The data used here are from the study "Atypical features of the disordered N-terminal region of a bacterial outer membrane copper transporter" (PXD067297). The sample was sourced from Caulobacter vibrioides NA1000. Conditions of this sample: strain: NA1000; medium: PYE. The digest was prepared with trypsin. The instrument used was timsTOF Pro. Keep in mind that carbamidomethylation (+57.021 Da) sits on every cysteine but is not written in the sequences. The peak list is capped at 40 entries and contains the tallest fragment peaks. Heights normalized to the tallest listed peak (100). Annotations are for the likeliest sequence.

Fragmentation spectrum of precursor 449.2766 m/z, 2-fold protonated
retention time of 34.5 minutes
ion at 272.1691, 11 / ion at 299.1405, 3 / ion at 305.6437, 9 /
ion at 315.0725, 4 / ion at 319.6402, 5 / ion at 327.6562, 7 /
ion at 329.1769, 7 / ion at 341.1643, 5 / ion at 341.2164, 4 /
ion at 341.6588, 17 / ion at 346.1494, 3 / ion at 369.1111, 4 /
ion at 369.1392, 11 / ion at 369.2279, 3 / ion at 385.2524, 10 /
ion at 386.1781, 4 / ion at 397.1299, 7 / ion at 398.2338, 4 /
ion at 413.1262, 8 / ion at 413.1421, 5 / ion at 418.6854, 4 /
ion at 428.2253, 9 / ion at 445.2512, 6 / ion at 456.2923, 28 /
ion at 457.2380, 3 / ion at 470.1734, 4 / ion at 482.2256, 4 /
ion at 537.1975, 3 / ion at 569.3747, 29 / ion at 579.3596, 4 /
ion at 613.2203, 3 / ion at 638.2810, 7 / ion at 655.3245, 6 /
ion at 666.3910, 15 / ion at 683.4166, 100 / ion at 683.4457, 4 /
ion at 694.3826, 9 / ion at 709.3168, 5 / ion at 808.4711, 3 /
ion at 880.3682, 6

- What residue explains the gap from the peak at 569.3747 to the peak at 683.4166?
  The match is asparagine (N): gap 114.0419, residue mass 114.0429.

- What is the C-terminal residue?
  That is arginine (R).

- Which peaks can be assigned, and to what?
  y2 = 272.1691, b3 = 329.1769, internal LNL = 341.2164, y3 = 385.2524, y4 = 456.2923, y5 = 569.3747, y6-NH3 = 666.3910, y6 = 683.4166

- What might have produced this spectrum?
  1) TLNLAIPR | secure, 99%

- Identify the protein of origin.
  FeaR-family transcriptional regulator (CCNA_00750, A0A0H3C670), residues 128 to 135.

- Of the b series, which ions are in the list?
  b3.

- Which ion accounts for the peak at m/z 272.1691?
  That peak, m/z 272.1691, is y2: the last 2 residues (PR), charge 1+.